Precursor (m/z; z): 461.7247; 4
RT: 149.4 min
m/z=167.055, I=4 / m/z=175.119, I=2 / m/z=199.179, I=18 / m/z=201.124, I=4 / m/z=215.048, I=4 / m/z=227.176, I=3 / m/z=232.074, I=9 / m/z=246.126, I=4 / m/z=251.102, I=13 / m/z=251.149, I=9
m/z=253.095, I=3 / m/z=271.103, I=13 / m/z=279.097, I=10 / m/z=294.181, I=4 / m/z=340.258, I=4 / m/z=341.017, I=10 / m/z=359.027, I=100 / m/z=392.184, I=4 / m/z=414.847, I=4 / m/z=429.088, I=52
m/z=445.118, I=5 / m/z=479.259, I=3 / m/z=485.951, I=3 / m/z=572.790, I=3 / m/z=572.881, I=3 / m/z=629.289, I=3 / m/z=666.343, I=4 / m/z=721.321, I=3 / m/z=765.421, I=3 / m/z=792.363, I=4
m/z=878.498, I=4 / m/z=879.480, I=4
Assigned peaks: [(271.103, "y2"), (721.321, "y6"), (792.363, "y7"), (232.074, "b2"), (253.095, "y2-H2O")]
Leading candidate: AC(cam)LLENTLHAAEHLHD
Confidence in the match: 0.90
Monoisotopic mass: 1842.8683 Da
Source protein: Bifunctional protein FolD (folD, Q9I2U6)
Position in protein: 269-284
Measured neutral mass: 1842.870 Da
Stretches of unproven order: A1-C2, L3-H9, A11-L14, H15-D16

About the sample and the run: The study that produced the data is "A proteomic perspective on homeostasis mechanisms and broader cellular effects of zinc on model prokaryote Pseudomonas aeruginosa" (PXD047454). The biological source of the sample is Pseudomonas aeruginosa PAO1. The sample: material: cells; medium: M9 minimal medium; time: 16 h (mid-log phase). Protease used: trypsin. Tandem mass spectra were obtained on Q Exactive.